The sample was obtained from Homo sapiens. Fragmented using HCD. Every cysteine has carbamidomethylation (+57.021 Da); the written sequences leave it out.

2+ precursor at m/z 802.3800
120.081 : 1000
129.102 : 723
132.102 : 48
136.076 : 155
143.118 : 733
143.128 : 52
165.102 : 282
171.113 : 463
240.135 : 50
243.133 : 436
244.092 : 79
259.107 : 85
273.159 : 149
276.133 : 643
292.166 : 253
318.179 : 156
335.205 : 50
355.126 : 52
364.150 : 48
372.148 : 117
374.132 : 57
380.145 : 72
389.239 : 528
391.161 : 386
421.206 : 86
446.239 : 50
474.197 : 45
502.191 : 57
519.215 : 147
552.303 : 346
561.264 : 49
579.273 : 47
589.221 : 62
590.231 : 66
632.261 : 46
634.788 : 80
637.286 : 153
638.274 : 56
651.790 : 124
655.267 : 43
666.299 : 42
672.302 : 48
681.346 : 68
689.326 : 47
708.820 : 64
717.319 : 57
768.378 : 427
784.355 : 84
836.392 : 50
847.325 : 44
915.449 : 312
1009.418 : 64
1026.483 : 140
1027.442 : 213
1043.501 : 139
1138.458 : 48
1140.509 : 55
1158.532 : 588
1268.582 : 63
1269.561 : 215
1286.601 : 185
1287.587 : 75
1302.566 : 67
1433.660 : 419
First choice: AVFQDQFSEYKEL (good, 90%)
Formula: C74H106N16O24 | Mass error: -6.9 ppm | Backbone bonds with an ion: 10 of 12 | Protein: MARVEL domain-containing protein 2 (MARVELD2, Q8N4S9) | Protein positions: 460-472 | Species: Homo sapiens | Precursor neutral mass: 1602.745 Da | Stretches of unproven order: A1-V2, K11-E12
Ions assigned:
120.081 : 1000 (Imm-F)
129.102 : 723 (?)
132.102 : 48 (y1)
136.076 : 155 (Imm-Y)
143.118 : 733 (a2)
143.128 : 52 (?)
165.102 : 282 (?)
171.113 : 463 (b2)
240.135 : 50 (?)
243.133 : 436 (y2-H2O)
244.092 : 79 (QD internal)
259.107 : 85 (?)
273.159 : 149 (?)
276.133 : 643 (FQ internal)
292.166 : 253 (YK internal)
318.179 : 156 (b3)
335.205 : 50 (?)
355.126 : 52 (?)
364.150 : 48 (FSE internal)
372.148 : 117 (?)
374.132 : 57 (?)
380.145 : 72 (SEY internal)
389.239 : 528 (y3)
391.161 : 386 (FQD internal)
421.206 : 86 (EYK internal)
446.239 : 50 (b4)
474.197 : 45 (?)
502.191 : 57 (?)
519.215 : 147 (?)
552.303 : 346 (y4)
561.264 : 49 (b5)
579.273 : 47 (?)
589.221 : 62 (?)
590.231 : 66 (?)
632.261 : 46 (?)
634.788 : 80 (y10-H2O(2+))
637.286 : 153 (?)
638.274 : 56 (?)
651.790 : 124 (?)
655.267 : 43 (?)
666.299 : 42 (?)
672.302 : 48 (b6-NH3)
681.346 : 68 (y5)
689.326 : 47 (b6)
708.820 : 64 (y11-NH3(2+))
717.319 : 57 (?)
768.378 : 427 (y6)
784.355 : 84 (?)
836.392 : 50 (b7)
847.325 : 44 (?)
915.449 : 312 (y7)
1009.418 : 64 (?)
1026.483 : 140 (y8-NH3)
1027.442 : 213 (?)
1043.501 : 139 (y8)
1138.458 : 48 (?)
1140.509 : 55 (y9-H2O)
1158.532 : 588 (y9)
1268.582 : 63 (y10-H2O)
1269.561 : 215 (y10-NH3)
1286.601 : 185 (y10)
1287.587 : 75 (?)
1302.566 : 67 (?)
1433.660 : 419 (y11)